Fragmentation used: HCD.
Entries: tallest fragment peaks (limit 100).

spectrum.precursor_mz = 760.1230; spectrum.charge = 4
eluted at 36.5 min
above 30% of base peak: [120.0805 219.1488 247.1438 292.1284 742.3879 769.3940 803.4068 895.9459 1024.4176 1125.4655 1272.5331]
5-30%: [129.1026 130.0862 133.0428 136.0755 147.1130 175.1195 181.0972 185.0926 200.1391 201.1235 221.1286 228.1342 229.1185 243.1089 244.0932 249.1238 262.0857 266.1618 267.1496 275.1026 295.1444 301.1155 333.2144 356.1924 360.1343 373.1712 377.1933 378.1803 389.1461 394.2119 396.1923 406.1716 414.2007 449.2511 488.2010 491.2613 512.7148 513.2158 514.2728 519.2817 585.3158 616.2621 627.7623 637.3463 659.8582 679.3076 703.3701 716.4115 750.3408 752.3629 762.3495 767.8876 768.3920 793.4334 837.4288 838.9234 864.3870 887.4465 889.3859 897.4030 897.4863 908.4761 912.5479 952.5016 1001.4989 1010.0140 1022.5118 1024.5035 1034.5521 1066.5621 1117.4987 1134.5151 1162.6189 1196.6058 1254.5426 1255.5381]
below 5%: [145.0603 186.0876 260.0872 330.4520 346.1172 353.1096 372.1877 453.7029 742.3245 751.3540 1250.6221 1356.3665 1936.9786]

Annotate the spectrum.
y1: 175.12
y5: 514.27
y6: 585.32
y8: 769.39
y9: 897.49
y9(2+): 449.25
y10: 1034.55
y11: 1162.62
y13(2+): 659.86
y14(2+): 703.37
y15(2+): 767.89
y16(2+): 803.41
y17(2+): 838.92
y18(2+): 895.95
y19(2+): 952.50
y20(2+): 1010.01
y21(2+): 1066.56
b2: 292.13
b3: 406.17
b6: 762.35
b10: 1134.52
y5-17(2+): 249.12
y8-17: 752.36
y18-17(2+): 887.45
y20-17(2+): 1001.50
b2-17: 275.10
b3-17: 389.15
b8-17: 889.39
b10-17: 1117.50
a3: 378.18
internal-QGG: 243.11
internal-DGS: 260.09
internal-QDG: 301.12
internal-QNI: 356.19
internal-SGVQ: 372.19
internal-DGSL: 373.17
internal-IQDG: 414.20
immonium Y: 136.08
y15(2+) M+1: 768.39

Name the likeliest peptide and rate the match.
YQNIQDGSLDLNAAESGVQHKPSAPQGGR 0.99

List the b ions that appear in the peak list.
b2, b3, b6 and b10.

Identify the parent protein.
Ras-related protein Rab-14 (RAB14, P61106), residues 173 to 201.

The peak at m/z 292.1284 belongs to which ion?
The ion b2 accounts for m/z 292.1284: the first 2 residues (YQ), charge 1+.